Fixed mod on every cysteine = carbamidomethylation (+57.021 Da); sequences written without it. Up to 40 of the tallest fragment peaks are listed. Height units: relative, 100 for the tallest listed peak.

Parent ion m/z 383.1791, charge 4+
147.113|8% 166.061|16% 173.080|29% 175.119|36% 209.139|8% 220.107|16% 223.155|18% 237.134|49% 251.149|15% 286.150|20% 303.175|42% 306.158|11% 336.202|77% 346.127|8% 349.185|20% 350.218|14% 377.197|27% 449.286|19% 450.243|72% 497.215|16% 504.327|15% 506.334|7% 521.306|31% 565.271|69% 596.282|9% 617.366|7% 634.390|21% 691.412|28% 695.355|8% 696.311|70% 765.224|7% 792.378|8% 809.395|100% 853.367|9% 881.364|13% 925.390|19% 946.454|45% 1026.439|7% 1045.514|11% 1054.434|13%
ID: TALINSTGEEVAMR with a calcium ion in place of two protons (+37.947 Da) (unlocalised)
How sure: tentative
Observed mass: 1528.687 Da
Matched peaks:
y1 175.119
y2 306.158
y3 377.197
b9 925.390
a10 1026.439
b10 1054.434

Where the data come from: Biological source: Homo sapiens. Sample conditions: material: kidney glomeruli (laser-microdissected, FFPE biopsy); clinical group: membranous nephropathy. The proteins were cleaved with trypsin. Source instrument: Q Exactive.